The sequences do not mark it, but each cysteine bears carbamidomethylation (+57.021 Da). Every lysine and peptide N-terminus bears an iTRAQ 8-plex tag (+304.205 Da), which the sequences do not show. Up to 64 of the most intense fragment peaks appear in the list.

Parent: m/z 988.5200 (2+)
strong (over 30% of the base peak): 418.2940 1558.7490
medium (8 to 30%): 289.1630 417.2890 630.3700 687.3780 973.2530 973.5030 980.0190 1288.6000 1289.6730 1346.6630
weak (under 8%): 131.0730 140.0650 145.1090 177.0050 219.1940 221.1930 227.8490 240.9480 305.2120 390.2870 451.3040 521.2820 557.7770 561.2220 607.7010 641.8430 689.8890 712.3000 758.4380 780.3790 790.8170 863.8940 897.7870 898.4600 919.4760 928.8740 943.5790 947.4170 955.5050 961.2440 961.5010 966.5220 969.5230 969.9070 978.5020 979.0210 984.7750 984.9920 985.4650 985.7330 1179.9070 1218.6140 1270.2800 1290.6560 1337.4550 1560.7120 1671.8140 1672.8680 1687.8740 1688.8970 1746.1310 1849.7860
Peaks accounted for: 289.1630 y2, 305.2120 cleaved tag, 418.2940 b1, 630.3700 b3, 687.3780 y6, 758.4380 b4, 980.0190 p-NH3^2, 1218.6140 y11, 1289.6730 b9, 1346.6630 y12, 1558.7490 y14, 1687.8740 b13
Best candidate: IPDQPTFADLGLDNR, 0.90
Chemical formula: C80[13C]7H138N23[15N]O28; Calculated mass: 1975.0318 Da; Precursor mass error: -3.2 ppm; Intensity explained: 54%; Bonds covered: 5 of 14; Precursor neutral mass: 1975.025 Da

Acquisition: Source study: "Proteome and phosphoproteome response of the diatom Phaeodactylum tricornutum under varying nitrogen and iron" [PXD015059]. Source organism: Phaeodactylum tricornutum. Experimental condition: material: cells. The peptides result from digestion with trypsin. The peptides were measured on LTQ Orbitrap Velos.